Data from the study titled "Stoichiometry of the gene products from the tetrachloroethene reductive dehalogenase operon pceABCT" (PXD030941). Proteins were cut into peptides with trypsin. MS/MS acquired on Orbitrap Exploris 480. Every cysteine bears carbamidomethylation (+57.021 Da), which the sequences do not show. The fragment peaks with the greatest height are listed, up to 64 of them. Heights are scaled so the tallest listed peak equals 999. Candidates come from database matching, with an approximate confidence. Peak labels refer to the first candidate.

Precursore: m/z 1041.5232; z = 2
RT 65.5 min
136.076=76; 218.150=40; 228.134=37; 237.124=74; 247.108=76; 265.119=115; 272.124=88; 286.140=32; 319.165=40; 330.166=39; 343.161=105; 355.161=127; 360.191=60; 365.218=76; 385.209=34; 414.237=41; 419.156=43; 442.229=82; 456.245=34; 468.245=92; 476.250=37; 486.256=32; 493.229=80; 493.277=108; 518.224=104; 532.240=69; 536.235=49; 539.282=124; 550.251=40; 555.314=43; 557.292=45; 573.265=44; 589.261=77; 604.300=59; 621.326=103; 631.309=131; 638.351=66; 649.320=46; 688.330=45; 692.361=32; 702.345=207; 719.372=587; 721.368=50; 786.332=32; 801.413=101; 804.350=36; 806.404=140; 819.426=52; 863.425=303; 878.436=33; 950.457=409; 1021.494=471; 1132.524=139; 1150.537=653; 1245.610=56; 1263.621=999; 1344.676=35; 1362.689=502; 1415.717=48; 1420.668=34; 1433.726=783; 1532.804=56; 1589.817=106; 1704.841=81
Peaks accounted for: y2 +AK (218.150); y3 +F (365.218); y4 +Q (493.277); y6 +PE (719.372); y7 +S (806.404); y8 +G (863.425); y9 +S (950.457); y10 +A (1021.494); y11 +E (1150.537); y12 +I (1263.621); y13 +V (1362.689); y14 +A (1433.726); y15 +V (1532.804); y16 +G (1589.817); y17 +D (1704.841); b2 +YT (265.119); b4 +ID (493.229); b5 +G (550.251); b6 +V (649.320); b8 +AV (819.426); y4-NH3 (476.250); y11-H2O (1132.524); y12-H2O (1245.610); y13-H2O (1344.676); y14-H2O (1415.717); b2-H2O (247.108); b3-H2O (360.191); b5-H2O (532.240); b6-H2O (631.309); b7-H2O (702.345); b8-H2O (801.413); a2 (237.124); a6 (621.326); internal GVA (228.134); internal DGV (272.124); internal IDG (286.140); internal TID (330.166); internal DGVA (343.161); internal PEQ (355.161); internal IDGV (385.209); internal PEQFA (573.265); imm. Y (136.076)
Sequence: YTIDGVAVIEASGSPEQFAK
How sure: 99%
Mass error: +0.1 ppm
Backbone bonds with an ion: 16 of 19
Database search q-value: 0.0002
Stretches of unproven order: Y1-T2, P15-E16, A19-K20